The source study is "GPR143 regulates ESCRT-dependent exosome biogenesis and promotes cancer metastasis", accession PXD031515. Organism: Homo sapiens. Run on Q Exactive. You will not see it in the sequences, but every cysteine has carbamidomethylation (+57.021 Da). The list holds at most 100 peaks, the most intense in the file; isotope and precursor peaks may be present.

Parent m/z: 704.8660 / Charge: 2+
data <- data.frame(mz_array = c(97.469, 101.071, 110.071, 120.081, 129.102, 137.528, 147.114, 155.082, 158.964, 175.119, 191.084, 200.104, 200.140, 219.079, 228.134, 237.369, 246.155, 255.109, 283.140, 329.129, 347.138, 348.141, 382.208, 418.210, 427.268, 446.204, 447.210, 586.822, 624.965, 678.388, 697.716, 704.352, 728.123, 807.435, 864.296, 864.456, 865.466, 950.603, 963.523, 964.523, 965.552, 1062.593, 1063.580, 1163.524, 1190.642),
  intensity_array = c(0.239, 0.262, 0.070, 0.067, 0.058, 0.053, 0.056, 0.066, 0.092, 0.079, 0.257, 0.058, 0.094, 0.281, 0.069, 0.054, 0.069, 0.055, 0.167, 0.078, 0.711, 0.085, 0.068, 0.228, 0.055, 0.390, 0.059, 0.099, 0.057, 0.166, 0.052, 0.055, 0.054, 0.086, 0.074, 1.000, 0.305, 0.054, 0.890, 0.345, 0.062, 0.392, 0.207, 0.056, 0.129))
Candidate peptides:
  M[Oxidation]AQVVGEATFIAR: 0.99
Molecular formula: C61H101N17O19S; Share of listed intensity explained: 85%; Backbone bonds with an ion: 8 of 12; From protein: HEAT repeat-containing protein 5B (HEATR5B, Q9P2D3); Position in protein: 879-891; Measured neutral mass: 1407.717 Da
Fragment matches:
imm. Q: 101.071
imm. F: 120.081
b2-64: 155.082
y1: 175.119
a2: 191.084
int AQ: 200.104
int QV-28: 200.140
b2: 219.079
int QV: 228.134
y2: 246.155
b3-64: 283.140
b3-18: 329.129
b3: 347.138
b3 13C: 348.141
b4-64: 382.208
a4: 418.210
b4: 446.204
b4 13C: 447.210
y11-18^2: 586.822
y6: 678.388
y7: 807.435
y8: 864.456
y8 13C: 865.466
y9: 963.523
y9 13C: 964.523
y10: 1062.593
y10 13C: 1063.580
y11: 1190.642